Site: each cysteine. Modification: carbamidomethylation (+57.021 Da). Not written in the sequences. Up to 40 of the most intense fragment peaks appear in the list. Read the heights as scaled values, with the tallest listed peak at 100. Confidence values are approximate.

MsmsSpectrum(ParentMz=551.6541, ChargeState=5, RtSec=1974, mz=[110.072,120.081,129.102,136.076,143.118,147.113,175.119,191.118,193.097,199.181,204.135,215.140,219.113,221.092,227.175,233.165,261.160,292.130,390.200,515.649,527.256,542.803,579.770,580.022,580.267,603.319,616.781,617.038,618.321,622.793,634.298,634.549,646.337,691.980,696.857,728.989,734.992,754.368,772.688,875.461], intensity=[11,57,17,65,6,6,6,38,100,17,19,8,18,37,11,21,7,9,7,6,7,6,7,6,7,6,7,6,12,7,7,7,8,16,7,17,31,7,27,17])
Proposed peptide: GYAFIEYEHERDMHSAYKHADGK, high
Modified residues: none; Calculated mass: 2753.2292 Da; Intensity explained: 73%; Cleavages seen: 10 of 22; Organism: Homo sapiens; Residues whose order the peaks leave open: G1-Y2, Y7-D12, M13-K18, A20-D21
Ion assignments:
- 147.113: y1
- 204.135: y2
- 390.200: y4
- 527.256: y5
- 622.793: y11++
- 691.980: y17+++
- 734.992: y18+++
- 772.688: y19+++
- 221.092: b2
- 292.130: b3
- 129.102: y1-H2O
- 193.097: a2
- 191.118: int. AF-CO
- 219.113: int. AF
- 233.165: int. FI-CO
- 261.160: int. FI
- 110.072: Imm-H
- 120.081: Imm-F
- 136.076: Imm-Y

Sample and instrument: Species of origin: Homo sapiens. The sample: strain: HEK293T; medium: DMEM with 10% fetal calf serum and 2 mM glutamine; method: Q Exactive, HCD, label-free. The protease here was trypsin. Fragmentation | HCD.